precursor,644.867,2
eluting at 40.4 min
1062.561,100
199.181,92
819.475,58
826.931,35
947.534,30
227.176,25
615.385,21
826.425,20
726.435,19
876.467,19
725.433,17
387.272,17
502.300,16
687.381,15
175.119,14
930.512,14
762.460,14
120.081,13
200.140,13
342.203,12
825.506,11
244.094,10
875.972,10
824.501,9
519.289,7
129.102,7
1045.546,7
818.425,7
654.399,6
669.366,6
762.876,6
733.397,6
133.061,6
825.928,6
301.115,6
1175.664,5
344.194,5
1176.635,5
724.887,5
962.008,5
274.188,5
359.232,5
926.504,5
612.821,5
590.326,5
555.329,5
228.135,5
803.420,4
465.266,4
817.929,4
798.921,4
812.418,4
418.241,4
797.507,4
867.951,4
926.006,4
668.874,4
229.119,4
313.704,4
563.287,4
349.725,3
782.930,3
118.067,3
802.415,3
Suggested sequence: LIDQGFLDLVR
Confidence: 0.99
PTMs: none; Matched intensity: 57%; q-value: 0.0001; From protein: Conserved hypothetical archaeal protein (MMP0934, Q6LYQ4); Location: 316-326; Organism: Methanococcus maripaludis; Residues the ladder does not order: none
Fragment assignments: imm(F) (120.08); y(1) (175.12); a(2) (199.18); b(2) (227.18); internal ID (229.12); internal DQ (244.09); y(2) (274.19); internal DQG (301.12); b(3) (342.20); y(3) (387.27); y(8)-H2O^2 (465.27); y(4) (502.30); y(5) (615.39); y(6) (762.46); y(7) (819.48); y(8)-NH3 (930.51); y(8) (947.53); y(9) (1062.56)
Likely also present: GLRDLVAVVGEEALTERDRSFLK (4+), giving b(5) (555.33); b(6) (654.40); b(7) (725.43); b(8) (824.50)

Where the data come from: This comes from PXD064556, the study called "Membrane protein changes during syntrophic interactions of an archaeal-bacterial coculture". Organisms in this study: Nitratidesulfovibrio vulgaris str. Hildenborough and Methanococcus maripaludis S2. Conditions of this sample: treatment: monoculture; material: whole cells; medium: CCMA medium, anaerobic, 37 °C; time: stationary phase. Digested with trypsin. Mass spectrometer: Orbitrap Exploris 480. Fragmentation method: HCD.